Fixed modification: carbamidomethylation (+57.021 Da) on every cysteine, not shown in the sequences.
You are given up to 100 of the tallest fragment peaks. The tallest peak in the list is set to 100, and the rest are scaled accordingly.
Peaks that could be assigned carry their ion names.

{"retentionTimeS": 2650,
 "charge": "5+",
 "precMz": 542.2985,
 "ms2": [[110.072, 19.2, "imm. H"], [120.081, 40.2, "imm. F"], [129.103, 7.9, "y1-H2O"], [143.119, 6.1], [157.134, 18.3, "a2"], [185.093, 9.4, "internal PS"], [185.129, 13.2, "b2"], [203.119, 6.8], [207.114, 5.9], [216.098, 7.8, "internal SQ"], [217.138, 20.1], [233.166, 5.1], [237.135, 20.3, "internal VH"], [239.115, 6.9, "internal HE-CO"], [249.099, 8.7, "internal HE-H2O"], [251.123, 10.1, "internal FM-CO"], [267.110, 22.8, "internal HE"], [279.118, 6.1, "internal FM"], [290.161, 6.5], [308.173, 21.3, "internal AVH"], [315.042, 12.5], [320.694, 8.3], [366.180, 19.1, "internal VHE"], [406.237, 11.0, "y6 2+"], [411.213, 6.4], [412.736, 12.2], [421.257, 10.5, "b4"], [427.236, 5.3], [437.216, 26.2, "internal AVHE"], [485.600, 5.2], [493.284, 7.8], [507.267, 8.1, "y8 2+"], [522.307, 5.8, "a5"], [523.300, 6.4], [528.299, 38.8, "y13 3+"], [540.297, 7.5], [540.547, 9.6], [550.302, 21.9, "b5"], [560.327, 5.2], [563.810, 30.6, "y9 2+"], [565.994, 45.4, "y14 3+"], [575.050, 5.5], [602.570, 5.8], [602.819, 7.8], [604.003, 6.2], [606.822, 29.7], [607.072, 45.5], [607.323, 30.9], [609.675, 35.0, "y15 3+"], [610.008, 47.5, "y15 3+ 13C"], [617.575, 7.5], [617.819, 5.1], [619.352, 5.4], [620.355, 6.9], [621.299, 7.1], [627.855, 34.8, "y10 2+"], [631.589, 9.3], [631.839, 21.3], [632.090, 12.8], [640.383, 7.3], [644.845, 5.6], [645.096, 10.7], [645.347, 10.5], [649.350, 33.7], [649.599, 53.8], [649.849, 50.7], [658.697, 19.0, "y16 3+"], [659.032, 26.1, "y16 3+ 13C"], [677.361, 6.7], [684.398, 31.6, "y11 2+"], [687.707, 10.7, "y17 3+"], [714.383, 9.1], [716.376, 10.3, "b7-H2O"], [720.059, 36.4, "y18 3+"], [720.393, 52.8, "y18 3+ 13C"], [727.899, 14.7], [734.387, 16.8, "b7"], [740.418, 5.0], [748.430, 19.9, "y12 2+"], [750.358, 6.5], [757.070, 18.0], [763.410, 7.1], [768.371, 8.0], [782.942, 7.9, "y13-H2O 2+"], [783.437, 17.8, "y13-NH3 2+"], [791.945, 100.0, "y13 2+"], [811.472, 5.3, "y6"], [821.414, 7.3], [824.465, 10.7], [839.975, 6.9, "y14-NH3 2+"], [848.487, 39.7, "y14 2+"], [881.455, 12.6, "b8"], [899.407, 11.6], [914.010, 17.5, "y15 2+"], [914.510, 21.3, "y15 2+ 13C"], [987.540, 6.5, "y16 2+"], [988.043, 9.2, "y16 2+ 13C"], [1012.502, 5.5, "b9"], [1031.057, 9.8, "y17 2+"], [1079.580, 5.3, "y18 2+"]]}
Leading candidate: IAVHEPSFMISQLKISDRSHRQK (0.99)
Modified residues: none; Formula: C118H195N37O34S; Error: +6.4 ppm; Explained intensity: 63%; Bonds covered: 14 of 22; Source protein: Stromal interaction molecule 2 (STIM2, Q9P246); Position in protein: 171-193; Taxon: Homo sapiens; Stretches of unproven order: I1-A2, V3-H4, S16-D17, R18-K23

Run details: The sample comes from Homo sapiens. Protein digestion was performed with trypsin. Precursors were fragmented using HCD.